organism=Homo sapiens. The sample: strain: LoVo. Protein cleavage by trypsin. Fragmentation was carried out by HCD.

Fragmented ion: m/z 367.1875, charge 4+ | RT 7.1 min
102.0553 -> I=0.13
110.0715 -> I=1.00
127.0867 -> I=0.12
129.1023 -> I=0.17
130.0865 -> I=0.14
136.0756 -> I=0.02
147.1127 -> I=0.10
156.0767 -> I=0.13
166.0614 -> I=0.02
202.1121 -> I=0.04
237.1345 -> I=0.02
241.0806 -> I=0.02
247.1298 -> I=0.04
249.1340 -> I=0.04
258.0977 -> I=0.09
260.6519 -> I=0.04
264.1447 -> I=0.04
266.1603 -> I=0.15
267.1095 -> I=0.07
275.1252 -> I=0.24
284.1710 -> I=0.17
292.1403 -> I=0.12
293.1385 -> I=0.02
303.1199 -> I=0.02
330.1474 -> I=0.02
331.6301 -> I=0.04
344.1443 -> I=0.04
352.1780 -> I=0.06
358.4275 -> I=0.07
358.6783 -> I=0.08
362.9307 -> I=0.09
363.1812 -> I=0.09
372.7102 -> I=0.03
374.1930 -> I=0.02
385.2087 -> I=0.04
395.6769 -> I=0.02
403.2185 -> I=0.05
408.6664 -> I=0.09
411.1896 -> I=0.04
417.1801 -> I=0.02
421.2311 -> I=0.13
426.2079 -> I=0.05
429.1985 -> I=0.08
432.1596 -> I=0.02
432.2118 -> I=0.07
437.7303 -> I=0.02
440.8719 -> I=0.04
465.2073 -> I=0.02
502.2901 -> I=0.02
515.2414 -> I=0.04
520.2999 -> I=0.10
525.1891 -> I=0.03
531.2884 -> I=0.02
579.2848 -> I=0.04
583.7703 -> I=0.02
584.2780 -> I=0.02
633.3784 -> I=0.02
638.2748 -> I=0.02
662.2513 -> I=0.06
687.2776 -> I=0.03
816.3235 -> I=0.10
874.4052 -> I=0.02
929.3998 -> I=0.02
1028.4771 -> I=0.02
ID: (+43.01)-KHHEEEIVHHK
Certainty: high
Formula: C63H96N22O19 | Theoretical neutral mass: 1464.7222 Da | Protein: ATPase inhibitor, mitochondrial (ATP5IF1, Q9UII2) | Protein's organism: Homo sapiens | Observed mass: 1464.721 Da | Residues the ladder does not order: H3-E6
Peak labels:
| m/z | ion |
|---|---|
| 102.0553 | Imm-E |
| 110.0715 | Imm-H |
| 129.1023 | y1-H2O |
| 130.0865 | y1-NH3 |
| 147.1127 | y1 |
| 237.1345 | int(VH) |
| 247.1298 | int(HH-CO) |
| 260.6519 | y4^2+ |
| 266.1603 | y2-H2O |
| 267.1095 | int(HE) |
| 275.1252 | int(HH) |
| 284.1710 | y2 |
| 292.1403 | b2-NH3 |
| 344.1443 | b5-NH3^2+ |
| 362.9307 | parent-NH3^4+ |
| 363.1812 | parent-NH3^4+ iso1 |
| 372.7102 | y6-H2O^2+ |
| 374.1930 | int(VHH) |
| 403.2185 | y3-H2O |
| 408.6664 | b6-NH3^2+ |
| 417.1801 | b6^2+ |
| 421.2311 | y3 |
| 429.1985 | b3-NH3 |
| 432.2118 | y10^3+ |
| 437.7303 | y7-NH3^2+ |
| 465.2073 | b7-NH3^2+ |
| 502.2901 | y4-H2O |
| 520.2999 | y4 |
| 525.1891 | int(HEEE) |
| 579.2848 | y9^2+ |
| 633.3784 | y5 |
| 687.2776 | b5-NH3 |
| 816.3235 | b6-NH3 |
| 929.3998 | b7-NH3 |
| 1028.4771 | b8-NH3 |